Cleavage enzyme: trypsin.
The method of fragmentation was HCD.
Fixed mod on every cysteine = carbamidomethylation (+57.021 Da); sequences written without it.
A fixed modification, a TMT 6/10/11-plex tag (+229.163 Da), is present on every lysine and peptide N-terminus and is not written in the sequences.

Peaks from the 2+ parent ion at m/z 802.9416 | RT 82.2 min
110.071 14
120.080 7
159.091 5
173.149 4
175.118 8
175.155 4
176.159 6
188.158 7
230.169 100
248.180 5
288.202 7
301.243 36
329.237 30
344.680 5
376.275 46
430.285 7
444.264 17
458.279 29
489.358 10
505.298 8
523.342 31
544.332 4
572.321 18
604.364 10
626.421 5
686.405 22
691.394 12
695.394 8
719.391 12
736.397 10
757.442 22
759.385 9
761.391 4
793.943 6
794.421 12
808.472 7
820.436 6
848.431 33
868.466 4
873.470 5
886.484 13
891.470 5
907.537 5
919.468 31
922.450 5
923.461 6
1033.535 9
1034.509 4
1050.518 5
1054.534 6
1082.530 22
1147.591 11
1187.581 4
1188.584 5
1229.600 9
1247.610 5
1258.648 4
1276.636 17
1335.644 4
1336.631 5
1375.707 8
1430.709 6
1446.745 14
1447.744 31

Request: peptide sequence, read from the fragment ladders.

The precursor sits at m/z 802.9416 with charge 2+, so the neutral mass is 1603.869 Da.

Here is the y series, read from the C-terminus and starting from water plus a proton (19.018):
y1 376.275: +357.257 = K(+229.16)
y2 523.342: +147.067 = F
y3 686.405: +163.063 = Y
y4 757.442: +71.037 = A
y5 886.484: +129.042 = E
y7 1147.591: +261.107 = a gap that could be F + N
y8 1276.636: +129.045 = E
Final y -> MH+: 328.24 = V with the terminal +229.16

b series, N-terminal end first, starting from the mass of a proton (1.007):
b1 329.237: +328.230 = V with the terminal +229.16
b2 458.279: +129.042 = E
b3 572.321: +114.042 = N
b4 719.391: +147.070 = F
b5 848.431: +129.040 = E
b6 919.468: +71.037 = A
b7 1082.530: +163.062 = Y
b8 1229.600: +147.070 = F
The whole peptide (MH+ - H2O) lies 357.27 above the last b ion, matching K(+229.16)

The peptide comes out as VENFEAYFK, calculated mass 1603.865 Da.

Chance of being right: 0.99
Explained peaks: 120.080 is F immonium, 230.169 is whole tag, 301.243 is a1+, 329.237 is b1+, 376.275 is y1+, 430.285 is a2+, 458.279 is b2+, 523.342 is y2+, 544.332 is a3+, 572.321 is b3+, 686.405 is y3+, 691.394 is a4+, 719.391 is b4+, 757.442 is y4+, 794.421 is precursor-NH3++, 820.436 is a5+, 848.431 is b5+, 868.466 is y5-H2O+, 886.484 is y5+, 891.470 is a6+, 919.468 is b6+, 1054.534 is a7+, 1082.530 is b7+, 1147.591 is y7+, 1229.600 is b8+, 1276.636 is y8+